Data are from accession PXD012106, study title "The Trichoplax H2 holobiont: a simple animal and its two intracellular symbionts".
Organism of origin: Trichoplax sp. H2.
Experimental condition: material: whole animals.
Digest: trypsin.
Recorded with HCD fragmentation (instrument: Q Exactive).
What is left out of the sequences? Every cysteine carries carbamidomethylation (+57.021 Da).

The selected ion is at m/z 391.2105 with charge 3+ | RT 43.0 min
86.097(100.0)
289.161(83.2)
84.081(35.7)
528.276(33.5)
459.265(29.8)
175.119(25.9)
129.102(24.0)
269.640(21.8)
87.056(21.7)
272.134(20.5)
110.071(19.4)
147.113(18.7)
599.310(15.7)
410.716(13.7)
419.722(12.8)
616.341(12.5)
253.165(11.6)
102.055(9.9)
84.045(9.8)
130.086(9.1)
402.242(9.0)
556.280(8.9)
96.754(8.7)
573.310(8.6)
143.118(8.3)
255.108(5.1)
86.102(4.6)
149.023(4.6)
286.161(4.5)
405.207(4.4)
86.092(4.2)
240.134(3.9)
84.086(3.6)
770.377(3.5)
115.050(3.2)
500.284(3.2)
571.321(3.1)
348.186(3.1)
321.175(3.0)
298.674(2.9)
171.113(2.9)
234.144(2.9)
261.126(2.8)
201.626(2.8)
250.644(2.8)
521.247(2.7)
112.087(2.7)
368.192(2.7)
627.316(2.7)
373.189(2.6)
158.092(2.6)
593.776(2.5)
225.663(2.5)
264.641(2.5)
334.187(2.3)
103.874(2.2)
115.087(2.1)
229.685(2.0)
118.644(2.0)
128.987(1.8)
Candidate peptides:
#1 IREEANGLNR | 99%
Precursor error: -0.7 ppm | Backbone bonds with an ion: 6 of 9 | Source protein: Uncharacterized protein (TRIADDRAFT_63996, B3RYX3)
Explained peaks: 86.097 -> immonium L/I, 289.161 -> y2, 528.276 -> b4, 459.265 -> y4, 175.119 -> y1, 87.056 -> immonium N, 272.134 -> y2-NH3, 599.310 -> b5, 253.165 -> b2-NH3, 102.055 -> immonium E, 84.045 -> immonium E-H2O, 402.242 -> y3, 556.280 -> y5-NH3, 573.310 -> y5, 143.118 -> internal GL-CO, 770.377 -> b7, 500.284 -> a4, 571.321 -> a5, 171.113 -> internal GL, 201.626 -> y3(2+), 112.087 -> immonium R-NH3, 627.316 -> y6-NH3, 158.092 -> y1-NH3, 264.641 -> b4(2+)